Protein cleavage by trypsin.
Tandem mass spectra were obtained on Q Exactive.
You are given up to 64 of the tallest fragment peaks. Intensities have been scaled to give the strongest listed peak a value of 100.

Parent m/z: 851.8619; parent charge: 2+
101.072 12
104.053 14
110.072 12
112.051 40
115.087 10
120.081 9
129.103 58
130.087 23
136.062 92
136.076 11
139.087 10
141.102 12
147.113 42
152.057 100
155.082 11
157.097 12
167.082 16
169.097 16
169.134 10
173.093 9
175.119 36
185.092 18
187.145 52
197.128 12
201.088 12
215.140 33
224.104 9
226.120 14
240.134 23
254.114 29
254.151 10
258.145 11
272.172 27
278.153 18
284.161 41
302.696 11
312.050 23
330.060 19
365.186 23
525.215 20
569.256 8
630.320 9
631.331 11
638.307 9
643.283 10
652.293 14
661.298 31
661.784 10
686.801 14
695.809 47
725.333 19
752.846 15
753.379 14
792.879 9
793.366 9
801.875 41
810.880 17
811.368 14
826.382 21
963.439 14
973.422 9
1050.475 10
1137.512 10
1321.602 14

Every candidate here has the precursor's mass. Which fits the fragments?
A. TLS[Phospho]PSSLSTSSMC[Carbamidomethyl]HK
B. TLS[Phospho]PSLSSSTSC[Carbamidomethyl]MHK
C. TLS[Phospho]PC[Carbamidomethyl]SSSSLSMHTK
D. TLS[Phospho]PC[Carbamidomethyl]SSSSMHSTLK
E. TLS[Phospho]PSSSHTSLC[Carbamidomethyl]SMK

Answer E: TLS[Phospho]PSSSHTSLC[Carbamidomethyl]SMK. Tally of matched b and y ions: 7 for A, 6 for B, 4 for C, 4 for D and 14 for E.

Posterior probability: 0.98
Peak labels:
147.113 → y_1
278.153 → y_2
365.186 → y_3
525.215 → y_4
638.307 → y_5
725.333 → y_6
826.382 → y_7
963.439 → y_8
1050.475 → y_9
1137.512 → y_10
569.256 → y_10²⁺
1321.602 → y_12
661.298 → y_12²⁺
215.140 → b_2
129.103 → y_1-H2O
130.087 → y_1-NH3
652.293 → y_12-H2O²⁺
695.809 → y_13-H3PO4²⁺
197.128 → b_2-H2O
284.161 → b_3-H3PO4
187.145 → a_2
104.053 → M immonium
110.072 → H immonium